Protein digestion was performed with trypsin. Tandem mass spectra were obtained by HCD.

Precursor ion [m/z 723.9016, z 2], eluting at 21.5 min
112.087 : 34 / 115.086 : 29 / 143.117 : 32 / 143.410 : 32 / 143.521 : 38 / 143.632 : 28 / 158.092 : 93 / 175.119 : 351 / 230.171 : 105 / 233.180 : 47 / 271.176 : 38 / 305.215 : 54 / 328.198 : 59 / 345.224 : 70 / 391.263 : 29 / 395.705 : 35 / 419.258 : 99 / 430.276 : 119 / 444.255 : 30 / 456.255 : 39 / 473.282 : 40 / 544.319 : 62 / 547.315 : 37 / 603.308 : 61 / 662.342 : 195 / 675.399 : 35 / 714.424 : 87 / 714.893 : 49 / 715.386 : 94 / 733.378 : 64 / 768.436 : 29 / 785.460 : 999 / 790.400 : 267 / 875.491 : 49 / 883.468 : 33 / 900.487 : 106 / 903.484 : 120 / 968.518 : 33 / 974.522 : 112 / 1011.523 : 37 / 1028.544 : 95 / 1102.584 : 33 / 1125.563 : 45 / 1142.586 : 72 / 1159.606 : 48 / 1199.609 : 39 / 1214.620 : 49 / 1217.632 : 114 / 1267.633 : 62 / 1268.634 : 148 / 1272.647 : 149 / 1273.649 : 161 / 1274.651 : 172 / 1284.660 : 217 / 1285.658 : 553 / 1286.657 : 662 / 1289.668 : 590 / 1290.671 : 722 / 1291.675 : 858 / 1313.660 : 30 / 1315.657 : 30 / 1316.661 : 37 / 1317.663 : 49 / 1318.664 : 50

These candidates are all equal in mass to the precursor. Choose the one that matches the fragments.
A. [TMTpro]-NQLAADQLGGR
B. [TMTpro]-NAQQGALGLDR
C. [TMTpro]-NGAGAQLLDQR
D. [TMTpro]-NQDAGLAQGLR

[TMTpro]-NQDAGLAQGLR, listed as D. Matched b and y ion counts: 5 for A, 3 for B, 5 for C and 17 for D.

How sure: 99%
Peak identities: imm. R-NH3 112.087, y1-NH3 158.092, y1 175.119, y2-NH3 271.176, whole tag 305.215, y3-NH3 328.198, y3 345.224, a1 391.263, b1 419.258, y4-NH3 456.255, y4 473.282, y5 544.319, b2 547.315, b3 662.342, y7 714.424, parent-H2O++ 714.893, parent-NH3++ 715.386, b4 733.378, y8-NH3 768.436, y8 785.460, b5 790.400, a6 875.491, y9-NH3 883.468, y9 900.487, b6 903.484, b7 974.522, y10-NH3 1011.523, y10 1028.544, b8 1102.584, b9 1159.606